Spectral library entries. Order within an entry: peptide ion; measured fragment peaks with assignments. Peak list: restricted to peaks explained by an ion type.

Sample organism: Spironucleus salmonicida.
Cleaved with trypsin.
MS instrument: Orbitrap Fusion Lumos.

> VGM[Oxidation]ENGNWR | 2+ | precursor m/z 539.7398
m/z=129.102 | height=4 | annotation=a2
m/z=157.097 | height=4 | annotation=b2
m/z=175.118 | height=5 | annotation=y1
m/z=277.084 | height=5 | annotation=int(M[Oxidation]E)
m/z=304.131 | height=5 | annotation=b3
m/z=361.197 | height=6 | annotation=y2
m/z=429.694 | height=15 | annotation=y7-CH4SO++
m/z=461.694 | height=6 | annotation=y7++
m/z=475.240 | height=7 | annotation=y3
m/z=507.739 | height=15 | annotation=prec-CH4SO++
m/z=532.261 | height=36 | annotation=y4
m/z=629.275 | height=6 | annotation=y5-NH3
m/z=646.303 | height=51 | annotation=y5
m/z=757.337 | height=21 | annotation=y6-H2O
m/z=758.324 | height=6 | annotation=y6-NH3
m/z=775.345 | height=100 | annotation=y6
m/z=858.381 | height=7 | annotation=y7-CH4SO
m/z=915.406 | height=40 | annotation=y8-CH4SO
m/z=922.385 | height=5 | annotation=y7
m/z=979.401 | height=44 | annotation=y8
Confidence in the match: 0.99

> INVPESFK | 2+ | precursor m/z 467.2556
m/z=120.080 | height=6 | annotation=Imm-F
m/z=129.102 | height=33 | annotation=y1-H2O
m/z=147.112 | height=9 | annotation=y1
m/z=200.139 | height=13 | annotation=a2
m/z=211.107 | height=12 | annotation=b2-NH3
m/z=228.134 | height=65 | annotation=b2
m/z=294.180 | height=3 | annotation=y2
m/z=314.134 | height=7 | annotation=int(PES)
m/z=327.201 | height=3 | annotation=b3
m/z=381.212 | height=26 | annotation=y3
m/z=510.255 | height=10 | annotation=y4
m/z=589.296 | height=3 | annotation=y5-H2O
m/z=607.307 | height=100 | annotation=y5
m/z=706.377 | height=32 | annotation=y6
m/z=803.390 | height=11 | annotation=y7-NH3
m/z=820.418 | height=27 | annotation=y7
Confidence in the match: 0.99